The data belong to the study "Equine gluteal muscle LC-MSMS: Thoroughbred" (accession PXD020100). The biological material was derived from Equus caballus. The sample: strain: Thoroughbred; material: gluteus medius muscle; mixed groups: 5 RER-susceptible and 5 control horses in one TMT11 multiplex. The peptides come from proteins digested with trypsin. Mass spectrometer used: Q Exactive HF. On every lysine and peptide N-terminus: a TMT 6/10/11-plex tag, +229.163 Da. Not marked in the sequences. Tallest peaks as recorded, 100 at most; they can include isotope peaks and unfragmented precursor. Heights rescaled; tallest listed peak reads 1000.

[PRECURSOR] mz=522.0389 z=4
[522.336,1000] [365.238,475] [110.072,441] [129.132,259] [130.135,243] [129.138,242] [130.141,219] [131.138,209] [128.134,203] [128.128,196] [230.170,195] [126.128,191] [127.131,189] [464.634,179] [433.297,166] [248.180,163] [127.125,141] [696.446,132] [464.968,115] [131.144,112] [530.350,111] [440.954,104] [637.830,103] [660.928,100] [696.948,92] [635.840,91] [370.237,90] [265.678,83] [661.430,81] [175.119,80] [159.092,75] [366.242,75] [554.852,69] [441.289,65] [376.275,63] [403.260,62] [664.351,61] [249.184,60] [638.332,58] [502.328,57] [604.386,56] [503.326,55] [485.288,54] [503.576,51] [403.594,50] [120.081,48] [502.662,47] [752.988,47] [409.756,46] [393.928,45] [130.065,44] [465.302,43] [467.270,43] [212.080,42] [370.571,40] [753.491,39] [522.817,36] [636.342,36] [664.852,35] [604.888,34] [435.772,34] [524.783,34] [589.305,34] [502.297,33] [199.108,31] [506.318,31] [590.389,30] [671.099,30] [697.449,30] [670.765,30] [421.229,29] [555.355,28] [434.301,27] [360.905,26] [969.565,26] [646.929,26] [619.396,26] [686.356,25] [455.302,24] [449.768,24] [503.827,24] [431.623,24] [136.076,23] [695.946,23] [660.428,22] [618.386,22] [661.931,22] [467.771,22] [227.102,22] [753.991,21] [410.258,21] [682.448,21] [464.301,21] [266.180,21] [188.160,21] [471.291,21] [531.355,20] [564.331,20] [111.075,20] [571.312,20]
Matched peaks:
126.128	reporter ion
127.125	reporter ion
127.131	reporter ion
128.128	reporter ion
128.134	reporter ion
129.132	reporter ion
129.138	reporter ion
130.135	reporter ion
130.141	reporter ion
131.138	reporter ion
131.144	reporter ion
159.092	imm(W)
230.170	cleaved tag
265.678	y3++
266.180	y3++ 13C
376.275	y1+
433.297	y2+
434.301	y2+ 13C
449.768	b6++
485.288	b7++
530.350	y3+
531.355	y3+ 13C
635.840	b9++
636.342	b9++ 13C
664.351	b10++
664.852	b10++ 13C
969.565	b7+
ID: NRPTSIAWDGLDPGK (99%)
Elemental formula: C87[13C]8H151N23[15N]2O27; Error: -7.4 ppm; Share of listed intensity explained: 39%; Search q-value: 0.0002; Measured neutral mass: 2084.126 Da; Order not shown by the fragments: N1-I6, W8-D9, L11-D12